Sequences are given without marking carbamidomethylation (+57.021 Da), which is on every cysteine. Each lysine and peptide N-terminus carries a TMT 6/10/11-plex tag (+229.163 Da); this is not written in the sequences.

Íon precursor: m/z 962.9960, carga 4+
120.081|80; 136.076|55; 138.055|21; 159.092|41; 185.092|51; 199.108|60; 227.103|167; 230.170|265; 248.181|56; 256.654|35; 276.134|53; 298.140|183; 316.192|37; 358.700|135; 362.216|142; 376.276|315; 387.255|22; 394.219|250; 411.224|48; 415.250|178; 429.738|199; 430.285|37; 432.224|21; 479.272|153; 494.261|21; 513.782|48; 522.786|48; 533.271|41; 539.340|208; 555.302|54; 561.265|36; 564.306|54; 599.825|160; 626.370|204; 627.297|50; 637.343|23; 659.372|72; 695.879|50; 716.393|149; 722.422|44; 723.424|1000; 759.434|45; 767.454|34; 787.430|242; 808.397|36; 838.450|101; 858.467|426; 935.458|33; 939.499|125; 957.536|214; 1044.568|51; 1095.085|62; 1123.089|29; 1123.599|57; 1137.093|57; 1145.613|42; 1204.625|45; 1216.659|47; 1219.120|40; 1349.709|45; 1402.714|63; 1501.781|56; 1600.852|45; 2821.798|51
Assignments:
  376.276 y1
  539.340 y2
  626.370 y3
  723.424 y4
  362.216 y4^2
  838.450 y5
  939.499 y6
  1349.709 y10
  415.250 b2
  659.372 b4
  716.393 b5
  787.430 b6
  858.467 b7
  957.536 b8
  1044.568 b9
  1145.613 b10
  1216.659 b11
  1402.714 b13
  1501.781 b14
  1600.852 b15
  387.255 a2
  759.434 a6
  185.092 int PS
  199.108 int PE-CO
  227.103 int PE
  276.134 int FQ
  298.140 int PEA
  411.224 int PEAL
  627.297 int PEALTD
  120.081 imm F
  136.076 imm Y
  230.170 intact tag
Suggested sequence: GQPFGAAVSTAGEVVFQTGM(ox)VGYPEALTDPSYK
Conf.: 99%
Mods: oxidation on M20
Molecular formula: C168[13C]8H268N38[15N]2O54S
Theoretical neutral mass: 3847.9384 Da
Intensity explained: 71%
Cleavages seen: 19 of 32
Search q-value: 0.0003
Protein: Multifunctional protein CAD (CAD, P27708)
Protein positions: 14-46
Protein's organism: Homo sapiens

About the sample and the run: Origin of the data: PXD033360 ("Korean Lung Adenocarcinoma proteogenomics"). Organism(s): Homo sapiens. Sample details: material: lung tissue; clinical group: never-smoker lung adenocarcinoma without EGFR or ALK alteration; extract: tryptic peptides, high-pH reversed-phase fraction, global proteome; fraction: 5. The protein sample was treated with trypsin for digestion. Instrument = Q Exactive; fragmentation = HCD.